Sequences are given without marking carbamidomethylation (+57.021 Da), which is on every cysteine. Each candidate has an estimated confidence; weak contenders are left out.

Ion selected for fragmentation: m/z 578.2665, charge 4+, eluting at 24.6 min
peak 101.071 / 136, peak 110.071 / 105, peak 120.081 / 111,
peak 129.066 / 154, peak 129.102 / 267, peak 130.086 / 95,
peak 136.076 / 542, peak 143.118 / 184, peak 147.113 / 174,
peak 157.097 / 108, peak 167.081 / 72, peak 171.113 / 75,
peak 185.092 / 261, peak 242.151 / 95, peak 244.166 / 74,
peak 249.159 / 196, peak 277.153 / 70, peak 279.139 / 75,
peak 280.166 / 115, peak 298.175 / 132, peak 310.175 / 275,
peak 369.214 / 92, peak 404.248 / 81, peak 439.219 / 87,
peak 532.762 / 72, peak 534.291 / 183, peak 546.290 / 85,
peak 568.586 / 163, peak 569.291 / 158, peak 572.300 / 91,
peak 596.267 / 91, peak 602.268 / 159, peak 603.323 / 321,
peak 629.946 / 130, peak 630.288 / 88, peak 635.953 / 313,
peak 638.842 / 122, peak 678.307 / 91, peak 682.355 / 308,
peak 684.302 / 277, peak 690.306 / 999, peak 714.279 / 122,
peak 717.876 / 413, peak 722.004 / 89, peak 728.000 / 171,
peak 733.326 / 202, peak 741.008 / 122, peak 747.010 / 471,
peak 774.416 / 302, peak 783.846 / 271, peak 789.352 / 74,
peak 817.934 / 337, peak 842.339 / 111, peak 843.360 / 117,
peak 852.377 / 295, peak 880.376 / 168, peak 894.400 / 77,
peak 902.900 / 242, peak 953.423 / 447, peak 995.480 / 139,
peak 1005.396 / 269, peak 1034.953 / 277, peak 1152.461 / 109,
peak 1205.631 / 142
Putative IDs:
1. AGLYTTHTGQKFYQCDEYK (confident, 99%)
Modified residues: only the fixed ones
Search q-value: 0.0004
Neutral mass: 2309.037 Da
Residues the ladder does not order: G9-K11, C15-D16
Assignments:
peak 101.071 / 136 (a2), peak 110.071 / 105 (imm. H), peak 120.081 / 111 (imm. F),
peak 129.066 / 154 (b2), peak 129.102 / 267 (y1-H2O), peak 130.086 / 95 (y1-NH3),
peak 136.076 / 542 (imm. Y), peak 143.118 / 184 (int. GL-CO), peak 147.113 / 174 (y1),
peak 157.097 / 108 (?), peak 167.081 / 72 (?), peak 171.113 / 75 (int. GL),
peak 185.092 / 261 (?), peak 242.151 / 95 (b3), peak 244.166 / 74 (?),
peak 249.159 / 196 (int. LY-CO), peak 277.153 / 70 (int. LY), peak 279.139 / 75 (?),
peak 280.166 / 115 (?), peak 298.175 / 132 (?), peak 310.175 / 275 (y2),
peak 369.214 / 92 (?), peak 404.248 / 81 (?), peak 439.219 / 87 (y3),
peak 532.762 / 72 (?), peak 534.291 / 183 (?), peak 546.290 / 85 (?),
peak 568.586 / 163 (y13^3), peak 569.291 / 158 (?), peak 572.300 / 91 (?),
peak 596.267 / 91 (?), peak 602.268 / 159 (y14^3), peak 603.323 / 321 (?),
peak 629.946 / 130 (?), peak 630.288 / 88 (?), peak 635.953 / 313 (y15^3),
peak 638.842 / 122 (?), peak 678.307 / 91 (?), peak 682.355 / 308 (?),
peak 684.302 / 277 (?), peak 690.306 / 999 (y16^3), peak 714.279 / 122 (y5),
peak 717.876 / 413 (?), peak 722.004 / 89 (?), peak 728.000 / 171 (y17^3),
peak 733.326 / 202 (y11^2), peak 741.008 / 122 (?), peak 747.010 / 471 (y18^3),
peak 774.416 / 302 (?), peak 783.846 / 271 (y12^2), peak 789.352 / 74 (?),
peak 817.934 / 337 (?), peak 842.339 / 111 (y6), peak 843.360 / 117 (y13-H2O^2),
peak 852.377 / 295 (y13^2), peak 880.376 / 168 (?), peak 894.400 / 77 (?),
peak 902.900 / 242 (y14^2), peak 953.423 / 447 (y15^2), peak 995.480 / 139 (?),
peak 1005.396 / 269 (y7), peak 1034.953 / 277 (y16^2), peak 1152.461 / 109 (y8),
peak 1205.631 / 142 (?)

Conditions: Recorded for this sample: run type: standard; material: synthetic tryptic peptide pool. The spectra come from Orbitrap Fusion ETD, and fragmentation was by HCD. No biological sample was used; the peptides were synthesised.